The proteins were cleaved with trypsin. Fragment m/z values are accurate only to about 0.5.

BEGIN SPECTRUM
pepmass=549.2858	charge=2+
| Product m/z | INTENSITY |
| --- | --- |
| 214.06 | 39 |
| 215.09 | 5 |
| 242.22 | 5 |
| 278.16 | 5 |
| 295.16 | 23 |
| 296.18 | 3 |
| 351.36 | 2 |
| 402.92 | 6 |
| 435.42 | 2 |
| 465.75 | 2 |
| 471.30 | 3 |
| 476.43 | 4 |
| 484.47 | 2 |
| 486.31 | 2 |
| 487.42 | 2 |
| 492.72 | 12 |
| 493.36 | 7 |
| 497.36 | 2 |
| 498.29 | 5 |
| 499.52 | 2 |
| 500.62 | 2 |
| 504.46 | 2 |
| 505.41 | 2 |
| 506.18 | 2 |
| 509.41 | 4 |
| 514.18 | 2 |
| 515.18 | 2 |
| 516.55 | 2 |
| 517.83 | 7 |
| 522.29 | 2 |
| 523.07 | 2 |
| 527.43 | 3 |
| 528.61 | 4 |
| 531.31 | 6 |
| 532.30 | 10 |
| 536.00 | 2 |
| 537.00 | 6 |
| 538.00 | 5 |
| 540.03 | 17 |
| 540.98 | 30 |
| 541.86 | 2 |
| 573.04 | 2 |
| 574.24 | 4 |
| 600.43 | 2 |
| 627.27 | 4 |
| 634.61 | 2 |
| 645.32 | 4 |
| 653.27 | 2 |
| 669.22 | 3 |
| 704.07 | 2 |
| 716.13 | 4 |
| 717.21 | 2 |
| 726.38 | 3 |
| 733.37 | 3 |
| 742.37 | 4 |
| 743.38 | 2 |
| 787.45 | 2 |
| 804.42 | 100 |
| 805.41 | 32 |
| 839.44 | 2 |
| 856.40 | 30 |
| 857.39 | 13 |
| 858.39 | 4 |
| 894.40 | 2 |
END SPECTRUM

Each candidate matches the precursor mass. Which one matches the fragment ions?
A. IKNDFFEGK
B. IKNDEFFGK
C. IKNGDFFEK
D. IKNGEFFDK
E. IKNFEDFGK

Answer: B

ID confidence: near certain, 99%
Identified fragments: a2 = 214.06 | y7 = 856.40 | precursor-H2O 2+ = 540.03 | y7 iso1 = 857.39 | y8 2+ = 492.72 | y4 = 498.29 | b2 = 242.22 | y6 = 742.37 | y5 = 627.27 | b4 = 471.30 | b5 = 600.43 | y3 = 351.36 | y6 iso1 = 743.38 | b7 = 894.40